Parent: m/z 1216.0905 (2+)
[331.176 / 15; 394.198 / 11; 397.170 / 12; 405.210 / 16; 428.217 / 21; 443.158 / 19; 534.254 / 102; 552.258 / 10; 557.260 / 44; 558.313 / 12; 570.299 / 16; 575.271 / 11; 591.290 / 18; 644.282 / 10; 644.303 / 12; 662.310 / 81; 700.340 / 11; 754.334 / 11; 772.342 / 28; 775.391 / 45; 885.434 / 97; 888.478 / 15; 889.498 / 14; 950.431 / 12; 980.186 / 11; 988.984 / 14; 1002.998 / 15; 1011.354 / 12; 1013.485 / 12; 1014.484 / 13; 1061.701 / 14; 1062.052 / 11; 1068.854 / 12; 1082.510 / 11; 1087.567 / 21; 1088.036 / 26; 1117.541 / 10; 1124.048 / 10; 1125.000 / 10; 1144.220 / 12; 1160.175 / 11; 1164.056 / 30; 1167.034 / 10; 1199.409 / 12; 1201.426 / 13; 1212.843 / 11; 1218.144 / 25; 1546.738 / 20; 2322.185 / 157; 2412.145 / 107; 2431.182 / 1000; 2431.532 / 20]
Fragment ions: 405.210 y3+ +ETR, 534.254 y4+ +E, 662.310 y5+ +Q, 775.391 y6+ +L, 888.478 y7+ +L, 1546.738 y12+, 428.217 b5+, 557.260 b6+ +E, 644.282 b7+ +S, 772.342 b8+ +Q, 885.434 b9+ +L, 1013.485 b10+ +Q, 644.303 y5-H2O+, 754.334 b8-H2O+, 1014.484 b10+ isotope
Peptide: DAAGLESQLQDTQE[Carbamidomethyl]LLQEETR - 45%; alternatively DAAGLESQLQD[Carbamidomethyl]TQELLQEETR - 30%; alternatively none of these - 25%

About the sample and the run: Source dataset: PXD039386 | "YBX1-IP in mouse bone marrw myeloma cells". The sample was prepared from Mus musculus. Sample details: material: bone marrow myeloma cells; treatment: immunoprecipitation with anti-YBX1 antibody; extract: YBX1 immunoprecipitate, in-gel trypsin digest. Cleaved with trypsin. Fragmentation was carried out by CID, with Q Exactive HF as the instrument.